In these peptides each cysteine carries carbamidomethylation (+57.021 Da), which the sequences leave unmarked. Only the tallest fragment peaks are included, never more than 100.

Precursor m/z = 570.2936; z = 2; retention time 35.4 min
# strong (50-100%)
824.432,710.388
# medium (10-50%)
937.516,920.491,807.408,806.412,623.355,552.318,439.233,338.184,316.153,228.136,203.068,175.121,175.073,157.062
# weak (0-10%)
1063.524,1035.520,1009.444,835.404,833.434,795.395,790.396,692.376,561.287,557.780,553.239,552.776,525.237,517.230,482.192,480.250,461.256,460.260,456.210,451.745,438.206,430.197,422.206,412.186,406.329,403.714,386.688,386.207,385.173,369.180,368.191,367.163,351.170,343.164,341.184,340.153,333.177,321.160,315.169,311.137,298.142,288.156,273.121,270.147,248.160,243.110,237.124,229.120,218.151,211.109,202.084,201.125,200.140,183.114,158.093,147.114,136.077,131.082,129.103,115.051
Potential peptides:
1. SDLNSAITYR - 0.99
Modifications: none; Formula: C48H78N14O18; Bond coverage: 8 of 9; From protein: Cadherin-related family member 5 (CDHR5, Q9HBB8); Position in protein: 393-402; Taxon: Homo sapiens
What each peak is: Imm-Y = 136.077, y1-NH3 = 158.093, a2 = 175.073, y1 = 175.121, int LN-CO = 200.140, int DL-CO = 201.125, int NS = 202.084, b2 = 203.068, int LN = 228.136, int DL = 229.120, int NSA = 273.121, a3 = 288.156, b3-H2O = 298.142, int LNS = 315.169, b3 = 316.153, y2-NH3 = 321.160, y2 = 338.184, int DLN = 343.164, int LNSA = 386.207, y7-H2O++ = 403.714, b4-H2O = 412.186, y3-NH3 = 422.206, b4 = 430.197, y3 = 439.233, y8-H2O++ = 460.260, b5 = 517.230, y4 = 552.318, p-H2O++ = 561.287, y5 = 623.355, y6-H2O = 692.376, y6 = 710.388, y7-NH3 = 807.408, y7 = 824.432, y8-NH3 = 920.491, y8 = 937.516, y9-NH3 = 1035.520

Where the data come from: Organism(s): Homo sapiens. Fragmentation by HCD.